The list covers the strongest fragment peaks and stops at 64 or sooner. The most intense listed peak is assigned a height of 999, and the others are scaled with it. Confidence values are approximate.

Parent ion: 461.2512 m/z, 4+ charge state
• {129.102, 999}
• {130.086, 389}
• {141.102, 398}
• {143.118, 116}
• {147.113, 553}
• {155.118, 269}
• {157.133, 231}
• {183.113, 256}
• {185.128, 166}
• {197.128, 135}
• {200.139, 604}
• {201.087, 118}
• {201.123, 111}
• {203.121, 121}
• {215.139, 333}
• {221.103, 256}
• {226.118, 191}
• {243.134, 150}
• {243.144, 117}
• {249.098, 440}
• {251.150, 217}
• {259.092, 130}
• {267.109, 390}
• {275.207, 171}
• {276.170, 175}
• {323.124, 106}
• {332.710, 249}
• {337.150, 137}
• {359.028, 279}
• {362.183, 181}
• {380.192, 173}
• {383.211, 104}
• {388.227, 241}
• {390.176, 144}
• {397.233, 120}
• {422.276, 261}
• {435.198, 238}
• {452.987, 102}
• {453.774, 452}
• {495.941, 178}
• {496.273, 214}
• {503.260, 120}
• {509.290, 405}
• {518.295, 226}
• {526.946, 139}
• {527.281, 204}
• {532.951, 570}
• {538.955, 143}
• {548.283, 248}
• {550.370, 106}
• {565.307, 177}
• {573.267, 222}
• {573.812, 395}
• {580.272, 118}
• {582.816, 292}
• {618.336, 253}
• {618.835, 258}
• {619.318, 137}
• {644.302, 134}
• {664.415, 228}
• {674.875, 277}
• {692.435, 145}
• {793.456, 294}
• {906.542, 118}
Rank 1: NLEHLAEELENKFKK
Certainty: secure
Alternative assignments: n/a
PTMs: none | Chemical formula: C82H132N22O26 | Theoretical neutral mass: 1840.9683 Da | Intensity explained: 50% | Source protein: Methyl-accepting chemotaxis sensory transducer (Cthe_3156, A3DK72) | Position in protein: 398-412 | Organism: Acetivibrio thermocellus | Neutral mass: 1840.976 Da
Ions assigned: 129.102 = y1-H2O, 130.086 = y1-NH3, 147.113 = y1, 200.139 = a2, 275.207 = y2, 332.710 = y5(2+), 362.183 = LEH-H2O internal, 380.192 = LEH internal, 388.227 = y6-H2O(2+), 397.233 = y6(2+), 422.276 = y3, 453.774 = y7(2+), 495.941 = y12(3+), 496.273 = y12(3+) isotope, 509.290 = y8-H2O(2+), 518.295 = y8(2+), 538.955 = y13(3+), 550.370 = y4, 573.812 = y9-H2O(2+), 582.816 = y9(2+), 618.336 = y10(2+), 618.835 = y10(2+) isotope, 664.415 = y5, 674.875 = y11(2+), 793.456 = y6, 906.542 = y7

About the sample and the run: Sample conditions: organism: SEM1b microbial consortium (Ruminiclostridium thermocellum, Coprothermobacter proteolyticus, Methanothermobacter thermautotrophicus and others); material: cells from culture; medium: spruce cellulose medium; time: 23 h. Protease for the digest: trypsin. The peptide ions were fragmented by HCD; the mass spectrometer was Q Exactive.